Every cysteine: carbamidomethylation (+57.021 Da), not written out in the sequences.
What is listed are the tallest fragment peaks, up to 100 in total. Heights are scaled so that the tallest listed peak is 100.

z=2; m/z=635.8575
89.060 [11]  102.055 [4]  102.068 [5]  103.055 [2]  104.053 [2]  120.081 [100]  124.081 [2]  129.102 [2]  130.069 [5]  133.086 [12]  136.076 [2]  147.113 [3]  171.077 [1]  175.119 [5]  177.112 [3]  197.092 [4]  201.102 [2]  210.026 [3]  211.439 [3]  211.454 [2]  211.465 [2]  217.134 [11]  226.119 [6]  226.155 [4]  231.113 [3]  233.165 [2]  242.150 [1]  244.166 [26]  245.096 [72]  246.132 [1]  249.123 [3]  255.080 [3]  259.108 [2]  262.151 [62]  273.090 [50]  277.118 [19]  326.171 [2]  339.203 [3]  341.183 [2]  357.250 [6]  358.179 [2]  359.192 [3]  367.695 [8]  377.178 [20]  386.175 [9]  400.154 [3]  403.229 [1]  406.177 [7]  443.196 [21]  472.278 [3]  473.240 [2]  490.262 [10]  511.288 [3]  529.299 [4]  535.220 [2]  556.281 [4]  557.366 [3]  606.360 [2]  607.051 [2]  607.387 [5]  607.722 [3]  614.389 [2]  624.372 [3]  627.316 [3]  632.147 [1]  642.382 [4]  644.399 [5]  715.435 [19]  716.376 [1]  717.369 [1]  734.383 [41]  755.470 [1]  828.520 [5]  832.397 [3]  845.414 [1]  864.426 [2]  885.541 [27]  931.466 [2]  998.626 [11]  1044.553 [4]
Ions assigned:
y1: 147.113
y2: 244.166
y3: 357.250
y5: 557.366
y6: 644.399
y7: 715.435
y8: 828.520
y9: 885.541
y10: 998.626
b2: 273.090
b3: 386.175
b4: 443.196
b5: 556.281
b6: 627.316
y1-H2O: 129.102
y2-H2O: 226.155
b2-H2O: 255.080
a2: 245.096
a3: 358.179
int GLA: 242.150
int LASS: 359.192
immonium M: 104.053
Best candidate: (+26.02)-DMLGLASSLLPK - 0.85
Mass error: +0.1 ppm; Share of listed intensity explained: 40%; Bonds covered: 9 of 11; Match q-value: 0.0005; Protein: CyanoQ (psbQ, P73048); Taxon: Synechocystis sp.

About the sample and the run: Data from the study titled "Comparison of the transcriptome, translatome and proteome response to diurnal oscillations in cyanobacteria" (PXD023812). The sample originates from Synechocystis sp. PCC 6803 substr. GT-I. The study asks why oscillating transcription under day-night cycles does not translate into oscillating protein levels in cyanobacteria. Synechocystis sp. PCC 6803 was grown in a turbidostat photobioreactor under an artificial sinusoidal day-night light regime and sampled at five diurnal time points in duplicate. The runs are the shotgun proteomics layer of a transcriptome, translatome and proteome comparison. The sample: strain: PCC 6803 substrain GT-I; material: cells; medium: BG-11; setting: turbidostat photobioreactor, artificial day-night light regime, 7% CO2. Digestion of the proteins employed trypsin. Mass spectrometer: Q Exactive HF. Fragmentation method: HCD.